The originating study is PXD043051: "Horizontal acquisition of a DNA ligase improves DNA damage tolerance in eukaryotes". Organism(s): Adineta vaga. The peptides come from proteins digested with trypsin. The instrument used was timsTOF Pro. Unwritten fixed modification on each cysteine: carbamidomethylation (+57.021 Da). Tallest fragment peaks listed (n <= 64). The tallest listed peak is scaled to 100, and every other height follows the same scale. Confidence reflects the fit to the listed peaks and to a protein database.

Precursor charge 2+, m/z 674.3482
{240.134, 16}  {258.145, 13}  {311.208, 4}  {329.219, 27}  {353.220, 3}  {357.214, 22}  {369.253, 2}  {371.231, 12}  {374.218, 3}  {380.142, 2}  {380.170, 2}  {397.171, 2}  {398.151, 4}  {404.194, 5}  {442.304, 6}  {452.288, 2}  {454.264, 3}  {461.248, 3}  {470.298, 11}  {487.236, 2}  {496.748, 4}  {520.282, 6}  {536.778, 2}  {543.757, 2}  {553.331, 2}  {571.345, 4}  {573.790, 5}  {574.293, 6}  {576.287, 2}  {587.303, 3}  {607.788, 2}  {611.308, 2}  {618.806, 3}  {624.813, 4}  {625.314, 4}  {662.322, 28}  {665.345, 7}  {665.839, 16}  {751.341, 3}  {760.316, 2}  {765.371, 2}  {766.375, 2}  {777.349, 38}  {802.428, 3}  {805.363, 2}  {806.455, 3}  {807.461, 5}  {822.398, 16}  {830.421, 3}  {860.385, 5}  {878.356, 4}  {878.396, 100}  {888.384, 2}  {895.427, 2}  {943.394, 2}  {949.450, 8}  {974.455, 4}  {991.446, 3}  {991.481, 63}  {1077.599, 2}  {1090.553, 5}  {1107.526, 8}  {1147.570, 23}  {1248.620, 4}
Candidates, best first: unidentified
Measured neutral mass: 1346.682 Da